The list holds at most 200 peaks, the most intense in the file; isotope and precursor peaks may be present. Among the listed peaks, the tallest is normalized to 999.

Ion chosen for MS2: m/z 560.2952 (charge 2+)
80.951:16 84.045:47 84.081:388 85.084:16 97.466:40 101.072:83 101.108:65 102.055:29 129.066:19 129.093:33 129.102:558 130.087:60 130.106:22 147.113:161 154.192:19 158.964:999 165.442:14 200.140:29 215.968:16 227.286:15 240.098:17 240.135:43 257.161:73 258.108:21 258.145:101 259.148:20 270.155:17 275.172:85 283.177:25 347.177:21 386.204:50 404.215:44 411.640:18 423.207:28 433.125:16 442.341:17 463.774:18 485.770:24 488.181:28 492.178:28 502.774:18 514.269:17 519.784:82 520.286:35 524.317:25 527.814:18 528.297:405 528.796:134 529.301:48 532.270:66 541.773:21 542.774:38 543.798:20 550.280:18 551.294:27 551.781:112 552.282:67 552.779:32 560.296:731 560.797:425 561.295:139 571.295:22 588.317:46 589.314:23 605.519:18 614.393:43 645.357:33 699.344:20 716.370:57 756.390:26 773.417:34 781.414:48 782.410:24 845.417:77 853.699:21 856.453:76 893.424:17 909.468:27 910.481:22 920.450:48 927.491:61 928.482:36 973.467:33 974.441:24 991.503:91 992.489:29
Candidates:
1. KAM(+15.99)QIQEQK, probability 0.99
Elemental formula: C46H82N14O16S
Calculated monoisotopic mass: 1118.5754 Da
Cleavages seen: 8 of 8
Order not shown by the fragments: none
Peaks accounted for: y1 at 147.113 | y2 at 275.172 | y3 at 404.215 | y4 at 532.270 | y5 at 645.357 | y6 at 773.417 | y7 at 920.450 | y8 at 991.503 | b2 at 200.140 | b3 at 347.177 | b5 at 588.317 | b6 at 716.370 | b7 at 845.417 | b7²⁺ at 423.207 | b8 at 973.467 | y1-H2O at 129.102 | y1-NH3 at 130.087 | y2-H2O at 257.161 | y2-NH3 at 258.145 | y3-H2O at 386.204 | y4-H2O at 514.269 | y6-NH3 at 756.390 | y7-CH4SO at 856.453 | y8-CH4SO at 927.491 | b3-CH4SO at 283.177 | b5-CH4SO at 524.317 | b5-NH3 at 571.295 | b6-NH3 at 699.344 | b7-CH4SO at 781.414 | b8-CH4SO at 909.468 | a1 at 101.108 | precursor-CH4SO²⁺ at 528.297 | precursor-H2O²⁺ at 551.294 | precursor-NH3²⁺ at 551.781 | precursor²⁺ at 560.296 | E-H2O immonium at 84.045 | K-NH3 immonium at 84.081 | Q immonium at 101.072 | E immonium at 102.055 | K-NH3 immonium iso1 at 85.084 | y1-H2O iso1 at 130.106 | y2-NH3 iso1 at 259.148 | precursor-CH4SO²⁺ iso1 at 528.796 | precursor-CH4SO²⁺ iso2 at 529.301 | precursor-NH3²⁺ iso1 at 552.282 | precursor-NH3²⁺ iso2 at 552.779 | precursor²⁺ iso1 at 560.797 | precursor²⁺ iso2 at 561.295 | b5 iso1 at 589.314 | b7-CH4SO iso1 at 782.410 | b8-CH4SO iso1 at 910.481 | y8-CH4SO iso1 at 928.482

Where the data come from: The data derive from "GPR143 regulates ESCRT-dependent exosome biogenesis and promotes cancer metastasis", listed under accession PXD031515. Organism of origin: Homo sapiens. For these measurements the instrument was Q Exactive.